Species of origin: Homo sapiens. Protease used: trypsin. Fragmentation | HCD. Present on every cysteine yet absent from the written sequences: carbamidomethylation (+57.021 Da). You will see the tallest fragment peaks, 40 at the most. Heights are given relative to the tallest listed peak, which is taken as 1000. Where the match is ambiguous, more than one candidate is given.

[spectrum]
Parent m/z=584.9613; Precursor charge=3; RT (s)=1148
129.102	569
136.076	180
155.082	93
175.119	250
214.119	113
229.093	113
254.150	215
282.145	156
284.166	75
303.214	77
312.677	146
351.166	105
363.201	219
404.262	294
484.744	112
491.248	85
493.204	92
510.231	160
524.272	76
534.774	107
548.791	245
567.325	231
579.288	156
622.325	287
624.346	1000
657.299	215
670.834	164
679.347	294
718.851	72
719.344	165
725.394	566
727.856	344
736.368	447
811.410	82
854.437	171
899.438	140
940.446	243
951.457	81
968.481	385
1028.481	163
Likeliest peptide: (-17.03)-QAVNNFKNETGYTKR
Confidence: 99%
Chemical formula: C76H117N23O25 | Explained intensity: 85% | Bonds covered: 13 of 14 | From protein: E3 ubiquitin-protein ligase RBBP6 (RBBP6, Q7Z6E9) | Location: 317-331 | Measured neutral mass: 1751.862 Da
Peak labels: 136.076 [imm. Y], 155.082 [a2], 175.119 [y1], 214.119 [int. VN], 229.093 [int. NN], 254.150 [a3], 282.145 [b3], 284.166 [y4²⁺], 303.214 [y2], 312.677 [y5²⁺], 363.201 [y6²⁺], 404.262 [y3], 484.744 [y8²⁺], 491.248 [y12³⁺], 493.204 [b5-NH3], 510.231 [b5], 524.272 [y13³⁺], 548.791 [y9²⁺], 567.325 [y4], 579.288 [precursor-NH3³⁺], 622.325 [y10²⁺], 624.346 [y5], 657.299 [b6], 670.834 [y11-NH3²⁺], 679.347 [y11²⁺], 725.394 [y6], 727.856 [y12-NH3²⁺], 736.368 [y12²⁺], 854.437 [y7], 899.438 [b8], 951.457 [y8-NH3], 968.481 [y8], 1028.481 [b9]